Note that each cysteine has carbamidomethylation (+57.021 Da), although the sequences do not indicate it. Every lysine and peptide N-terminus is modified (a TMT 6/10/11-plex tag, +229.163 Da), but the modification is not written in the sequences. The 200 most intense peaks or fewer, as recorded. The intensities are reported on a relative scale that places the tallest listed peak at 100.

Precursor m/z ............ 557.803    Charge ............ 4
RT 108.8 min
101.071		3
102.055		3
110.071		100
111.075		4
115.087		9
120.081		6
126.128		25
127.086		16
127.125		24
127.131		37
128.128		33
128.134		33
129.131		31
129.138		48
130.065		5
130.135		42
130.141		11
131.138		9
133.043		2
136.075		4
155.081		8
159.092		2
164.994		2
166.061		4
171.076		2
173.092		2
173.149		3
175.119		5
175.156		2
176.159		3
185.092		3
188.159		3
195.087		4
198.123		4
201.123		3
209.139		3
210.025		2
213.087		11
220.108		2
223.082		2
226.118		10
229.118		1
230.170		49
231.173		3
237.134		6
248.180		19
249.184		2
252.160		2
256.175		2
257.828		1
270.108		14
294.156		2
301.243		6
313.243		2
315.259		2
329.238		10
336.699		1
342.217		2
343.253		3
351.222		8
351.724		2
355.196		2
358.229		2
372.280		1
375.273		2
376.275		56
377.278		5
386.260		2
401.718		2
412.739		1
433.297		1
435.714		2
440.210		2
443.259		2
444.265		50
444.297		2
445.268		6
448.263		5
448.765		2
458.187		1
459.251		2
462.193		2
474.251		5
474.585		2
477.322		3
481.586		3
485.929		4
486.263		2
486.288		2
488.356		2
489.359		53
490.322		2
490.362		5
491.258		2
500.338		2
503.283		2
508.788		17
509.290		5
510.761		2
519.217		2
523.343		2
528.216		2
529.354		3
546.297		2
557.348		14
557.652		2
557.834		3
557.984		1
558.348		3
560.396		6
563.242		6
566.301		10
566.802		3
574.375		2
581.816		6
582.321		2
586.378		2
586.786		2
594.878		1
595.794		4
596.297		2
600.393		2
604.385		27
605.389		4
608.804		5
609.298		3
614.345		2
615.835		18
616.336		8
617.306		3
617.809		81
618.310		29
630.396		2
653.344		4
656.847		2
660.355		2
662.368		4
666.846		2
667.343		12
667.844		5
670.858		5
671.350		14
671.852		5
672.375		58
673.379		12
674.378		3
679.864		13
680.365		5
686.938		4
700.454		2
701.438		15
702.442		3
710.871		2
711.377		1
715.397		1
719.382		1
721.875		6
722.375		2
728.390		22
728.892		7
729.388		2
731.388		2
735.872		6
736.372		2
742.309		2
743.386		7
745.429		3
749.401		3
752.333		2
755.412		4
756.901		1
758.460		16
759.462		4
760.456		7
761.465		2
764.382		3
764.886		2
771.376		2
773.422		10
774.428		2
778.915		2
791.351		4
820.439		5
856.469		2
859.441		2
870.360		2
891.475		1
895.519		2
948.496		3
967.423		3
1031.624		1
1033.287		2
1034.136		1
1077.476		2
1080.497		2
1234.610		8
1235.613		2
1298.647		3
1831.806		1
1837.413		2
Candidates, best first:
  VDIDTPQVDVHGPDLK + a sodium ion in place of a proton (+21.982 Da) (site open)	90%
Organism: Mus musculus
Observed mass: 2227.183 Da
Peak identities:
376.275  y1
489.359  y2
604.385  y3
701.438  y4
351.222  y4++
758.460  y5
895.519  y6
448.263  y6++
566.301  y8++
615.835  y9++
679.864  y10++
728.390  y11++
485.929  y11+++
778.915  y12++
329.238  b1
444.265  b2
672.375  b4
773.422  b5
1234.610  b9
735.872  b11++
764.382  b12++
586.378  y3-H2O
342.217  y4-H2O++
670.858  y10-H2O++
671.350  y10-NH3++
719.382  y11-H2O++
755.412  b5-H2O
301.243  a1
529.354  a3
745.429  a5
127.086  int(GP-CO)
155.081  int(GP)
185.092  int(PD-CO)
195.087  int(HG)
198.123  int(PQ-CO)
201.123  int(DI-CO)
209.139  int(VH-CO)
213.087  int(PD)
226.118  int(PQ)
229.118  int(DI)
237.134  int(VH)
270.108  int(GPD)
294.156  int(VHG)
462.193  int(PQVD(+21.98))
101.071  imm Q
110.071  imm H
230.170  cleaved tag
126.128  tag reporter
127.125  tag reporter
127.131  tag reporter
128.128  tag reporter
128.134  tag reporter
129.131  tag reporter
129.138  tag reporter
130.135  tag reporter
130.141  tag reporter
131.138  tag reporter
111.075  imm H isotope
231.173  cleaved tag isotope
351.724  y4++ isotope
377.278  y1 isotope
445.268  b2 isotope
448.765  y6++ isotope
486.263  y11+++ isotope
490.362  y2 isotope
566.802  y8++ isotope
605.389  y3 isotope
616.336  y9++ isotope
671.852  y10-NH3++ isotope
673.379  b4 isotope
674.378  b4 2nd isotope
680.365  y10++ isotope
702.442  y4 isotope
728.892  y11++ isotope
729.388  y11++ 2nd isotope
736.372  b11++ isotope
759.462  y5 isotope
764.886  b12++ isotope
774.428  b5 isotope
1235.613  b9 isotope

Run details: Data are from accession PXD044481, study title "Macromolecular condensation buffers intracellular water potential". Taxon: Mus musculus. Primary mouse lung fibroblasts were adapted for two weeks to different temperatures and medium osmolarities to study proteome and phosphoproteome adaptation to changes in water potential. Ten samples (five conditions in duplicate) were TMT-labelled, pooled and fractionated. Digestion protease: trypsin. The instrument was Q Exactive, and the fragmentation method was HCD.